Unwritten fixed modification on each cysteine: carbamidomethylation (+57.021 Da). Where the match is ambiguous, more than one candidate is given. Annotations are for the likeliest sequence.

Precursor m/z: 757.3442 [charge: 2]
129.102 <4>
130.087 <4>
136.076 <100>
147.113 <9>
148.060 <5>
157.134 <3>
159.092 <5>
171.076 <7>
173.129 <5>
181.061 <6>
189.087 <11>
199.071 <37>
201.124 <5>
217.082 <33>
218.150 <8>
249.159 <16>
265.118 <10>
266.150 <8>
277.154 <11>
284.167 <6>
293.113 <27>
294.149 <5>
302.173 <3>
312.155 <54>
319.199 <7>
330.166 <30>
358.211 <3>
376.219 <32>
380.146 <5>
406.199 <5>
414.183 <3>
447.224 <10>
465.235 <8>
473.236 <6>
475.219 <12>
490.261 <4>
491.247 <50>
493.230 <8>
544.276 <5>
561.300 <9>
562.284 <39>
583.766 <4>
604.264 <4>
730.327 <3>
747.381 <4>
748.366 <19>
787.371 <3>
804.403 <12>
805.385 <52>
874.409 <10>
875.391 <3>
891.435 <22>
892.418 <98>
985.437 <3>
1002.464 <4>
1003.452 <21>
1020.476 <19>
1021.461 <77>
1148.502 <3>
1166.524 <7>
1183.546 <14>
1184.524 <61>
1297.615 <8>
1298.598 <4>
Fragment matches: 129.102 -> y1-H2O+; 130.087 -> y1-NH3+; 136.076 -> Y immonium; 147.113 -> y1+; 159.092 -> W immonium; 189.087 -> a2+; 199.071 -> b2-H2O+; 201.124 -> y2-NH3+; 217.082 -> b2+; 218.150 -> y2+; 249.159 -> int LY-CO; 265.118 -> int YE-CO; 277.154 -> int LY; 293.113 -> int YE; 302.173 -> a3+; 312.155 -> b3-H2O+; 319.199 -> y3+; 330.166 -> b3+; 358.211 -> y4-H2O+; 376.219 -> y4+; 380.146 -> int YES; 406.199 -> int LYE; 465.235 -> a4+; 473.236 -> y5-H2O+; 475.219 -> b4-H2O+; 491.247 -> y5+; 493.230 -> b4+; 544.276 -> y6-H2O+; 562.284 -> y6+; 583.766 -> y11-H2O++; 604.264 -> b5-H2O+; 748.366 -> y7+; 787.371 -> y8-H2O+; 805.385 -> y8+; 874.409 -> y9-H2O+; 875.391 -> y9-NH3+; 892.418 -> y9+; 1003.452 -> y10-H2O+; 1021.461 -> y10+; 1166.524 -> y11-H2O+; 1184.524 -> y11+; 1297.615 -> y12+
Interpretation: ESLYESGWAN[+0.9840]GTAK (0.99)
Formula: C66H96N16O25 | Precursor error: +0.4 ppm | Explained intensity: 85% | Cleavages seen: 12 of 13 | Organism: Aspergillus oryzae

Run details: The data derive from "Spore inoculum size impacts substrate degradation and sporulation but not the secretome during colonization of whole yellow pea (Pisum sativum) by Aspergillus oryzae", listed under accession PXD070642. Species in the dataset: Lathyrus oleraceus and Aspergillus oryzae RIB40. The study asks how spore inoculum size affects solid-state fermentation of whole yellow pea by Aspergillus oryzae, grown for 7 days. Aqueous extracts of colonized peas from different inoculum sizes were compared by secretome proteomics, alongside enzyme assays, colonization, biomass loss and sporulation. Recorded for this sample: material: aqueous extract of colonized pea; time: 7 days; medium: whole yellow pea (solid-state fermentation). Digestion: trypsin. Data were collected on Orbitrap Exploris 480.